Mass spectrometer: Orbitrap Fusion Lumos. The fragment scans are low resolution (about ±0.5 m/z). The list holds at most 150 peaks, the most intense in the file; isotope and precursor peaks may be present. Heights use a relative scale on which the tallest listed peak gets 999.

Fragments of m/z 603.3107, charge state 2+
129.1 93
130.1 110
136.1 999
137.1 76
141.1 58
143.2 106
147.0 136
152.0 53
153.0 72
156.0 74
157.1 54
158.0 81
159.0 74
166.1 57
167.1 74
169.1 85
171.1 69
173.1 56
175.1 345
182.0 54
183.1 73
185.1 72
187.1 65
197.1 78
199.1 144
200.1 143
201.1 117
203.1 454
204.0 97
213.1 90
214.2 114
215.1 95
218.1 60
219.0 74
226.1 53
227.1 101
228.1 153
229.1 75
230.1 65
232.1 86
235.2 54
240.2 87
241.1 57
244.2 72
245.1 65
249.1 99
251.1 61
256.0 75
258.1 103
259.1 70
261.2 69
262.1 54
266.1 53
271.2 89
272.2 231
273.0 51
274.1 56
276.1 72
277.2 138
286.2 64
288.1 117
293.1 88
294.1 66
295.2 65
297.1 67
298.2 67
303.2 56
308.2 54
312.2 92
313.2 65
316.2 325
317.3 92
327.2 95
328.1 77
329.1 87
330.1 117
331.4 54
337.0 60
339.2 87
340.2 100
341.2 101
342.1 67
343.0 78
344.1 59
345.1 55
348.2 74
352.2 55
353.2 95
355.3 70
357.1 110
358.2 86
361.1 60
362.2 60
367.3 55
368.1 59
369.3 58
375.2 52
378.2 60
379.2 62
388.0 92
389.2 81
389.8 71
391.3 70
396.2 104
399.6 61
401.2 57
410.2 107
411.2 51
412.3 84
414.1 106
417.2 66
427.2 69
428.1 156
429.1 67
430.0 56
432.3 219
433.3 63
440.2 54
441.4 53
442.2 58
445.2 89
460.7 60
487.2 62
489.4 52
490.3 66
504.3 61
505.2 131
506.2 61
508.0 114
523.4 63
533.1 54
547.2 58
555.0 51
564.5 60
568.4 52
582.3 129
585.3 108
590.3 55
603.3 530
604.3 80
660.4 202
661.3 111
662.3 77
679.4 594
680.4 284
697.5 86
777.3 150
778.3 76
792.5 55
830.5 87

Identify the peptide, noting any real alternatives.
- MAILPGLAS[Phospho]PR 99%

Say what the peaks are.
272.2 is y(2)+, 312.2 is y(5)++, 777.3 is y(7)+, 203.1 is b(2)+, 316.2 is b(3)+, 341.2 is y(3)-H3PO4+, 412.3 is y(4)-H3PO4+, 582.3 is y(6)-H3PO4+, 679.4 is y(7)-H3PO4+, 792.5 is y(8)-H3PO4+, 185.1 is b(2)-H2O+, 288.1 is a(3)+, 175.1 is y(1)+ or a(2)+, 778.3 is y(7)+ isotope

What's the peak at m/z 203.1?
At m/z 203.1: b(2)+, corresponding to the first 2 residues (MA), charge 1+.

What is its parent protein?
N-acetylaspartylglutamate synthase A (Rimkla, Q6PFX8), residues 311 to 321.